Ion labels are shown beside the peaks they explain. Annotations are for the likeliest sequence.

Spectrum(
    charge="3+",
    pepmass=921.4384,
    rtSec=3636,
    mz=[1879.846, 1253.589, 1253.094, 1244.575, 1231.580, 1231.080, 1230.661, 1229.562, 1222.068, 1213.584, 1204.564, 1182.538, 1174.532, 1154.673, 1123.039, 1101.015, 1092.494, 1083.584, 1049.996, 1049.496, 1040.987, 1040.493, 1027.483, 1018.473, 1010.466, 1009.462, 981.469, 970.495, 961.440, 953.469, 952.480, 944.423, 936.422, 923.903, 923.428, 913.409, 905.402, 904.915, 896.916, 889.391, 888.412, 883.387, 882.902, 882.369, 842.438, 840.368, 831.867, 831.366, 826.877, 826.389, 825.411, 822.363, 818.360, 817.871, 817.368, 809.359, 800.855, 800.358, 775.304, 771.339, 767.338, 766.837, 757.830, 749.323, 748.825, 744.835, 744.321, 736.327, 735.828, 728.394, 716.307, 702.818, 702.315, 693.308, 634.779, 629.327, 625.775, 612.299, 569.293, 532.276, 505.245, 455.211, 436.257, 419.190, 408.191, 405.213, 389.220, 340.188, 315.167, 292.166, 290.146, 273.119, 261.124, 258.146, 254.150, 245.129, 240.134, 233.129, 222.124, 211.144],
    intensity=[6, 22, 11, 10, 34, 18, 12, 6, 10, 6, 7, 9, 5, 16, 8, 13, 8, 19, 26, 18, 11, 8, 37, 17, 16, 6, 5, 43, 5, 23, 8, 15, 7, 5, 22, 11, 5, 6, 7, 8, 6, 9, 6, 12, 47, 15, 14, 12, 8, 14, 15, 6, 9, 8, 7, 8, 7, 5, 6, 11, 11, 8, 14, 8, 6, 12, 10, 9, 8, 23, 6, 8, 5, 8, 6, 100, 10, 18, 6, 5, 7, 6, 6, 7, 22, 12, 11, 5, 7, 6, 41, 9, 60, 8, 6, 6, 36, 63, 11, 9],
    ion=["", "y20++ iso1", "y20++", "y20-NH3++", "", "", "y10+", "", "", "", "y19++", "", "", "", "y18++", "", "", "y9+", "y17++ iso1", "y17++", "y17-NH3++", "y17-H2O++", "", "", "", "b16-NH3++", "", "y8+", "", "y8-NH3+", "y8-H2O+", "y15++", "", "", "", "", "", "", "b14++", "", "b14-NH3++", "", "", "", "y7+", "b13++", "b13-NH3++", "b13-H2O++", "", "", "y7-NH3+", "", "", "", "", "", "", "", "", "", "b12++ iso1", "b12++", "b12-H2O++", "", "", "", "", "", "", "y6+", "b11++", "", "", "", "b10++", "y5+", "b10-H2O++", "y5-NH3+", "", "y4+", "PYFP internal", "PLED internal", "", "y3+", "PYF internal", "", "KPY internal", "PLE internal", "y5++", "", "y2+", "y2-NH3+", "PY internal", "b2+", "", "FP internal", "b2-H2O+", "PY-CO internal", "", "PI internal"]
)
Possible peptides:
- EKPYFPIPEEYTFIQNVPLEDR + a calcium ion in place of two protons (+37.947 Da) (site open): 90%
Protein: Heterogeneous nuclear ribonucleoprotein U (HNRNPU, Q00839); Location: 463-484

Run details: The sample derives from Homo sapiens. The study investigates how the hypoxia-induced long non-coding RNA HILPS promotes cell survival under hypoxia. Proteins bound to biotinylated sense HILPS RNA were compared with an antisense RNA control by pull-down and mass spectrometry. In a separate experiment, in vitro kinase reactions of recombinant GST-HIF1a with active PLK1 (T210D) or kinase-dead PLK1 (K82R) were analysed to map HIF1a phosphorylation sites. Sample details: material: in vitro kinase reaction (recombinant GST-HIF1a); treatment: kinase: PLK1 K82R (kinase-dead control). Cleavage enzyme: trypsin. Precursors were fragmented using HCD; instrument: Q Exactive.